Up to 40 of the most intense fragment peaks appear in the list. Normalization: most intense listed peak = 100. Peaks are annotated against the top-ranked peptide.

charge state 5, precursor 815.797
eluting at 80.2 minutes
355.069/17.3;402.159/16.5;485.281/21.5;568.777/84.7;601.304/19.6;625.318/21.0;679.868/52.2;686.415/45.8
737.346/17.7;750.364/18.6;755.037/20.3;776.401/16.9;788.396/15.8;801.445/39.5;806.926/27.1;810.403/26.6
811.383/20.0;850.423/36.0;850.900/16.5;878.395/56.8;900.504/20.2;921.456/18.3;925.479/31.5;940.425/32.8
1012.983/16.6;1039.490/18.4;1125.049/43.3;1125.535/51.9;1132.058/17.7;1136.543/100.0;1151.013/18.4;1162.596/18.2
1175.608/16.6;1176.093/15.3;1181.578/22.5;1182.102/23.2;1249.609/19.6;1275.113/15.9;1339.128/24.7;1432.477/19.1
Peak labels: 811.383 y7; 940.425 y8 +E; 1039.490 y9 +V; 1136.543 y10 +P; 568.777 y10²⁺; 925.479 b9; 1132.058 b22²⁺; 755.037 b22³⁺; 1181.578 b23²⁺ +V; 1339.128 b26²⁺ +EGE; 737.346 y6-NH3
Shortlist: {"SKGHGFITPADGGPDIFLHISDVEGEYVPVEGDEVTYK": "60%"}

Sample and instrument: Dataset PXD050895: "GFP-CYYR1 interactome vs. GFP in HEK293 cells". The biological source of the sample is Homo sapiens. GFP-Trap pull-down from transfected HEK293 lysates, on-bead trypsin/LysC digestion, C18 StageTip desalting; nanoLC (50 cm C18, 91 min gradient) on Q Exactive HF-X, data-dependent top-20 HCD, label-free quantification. The digesting enzyme was trypsin. Instrument = Q Exactive HF-X; fragmentation = HCD.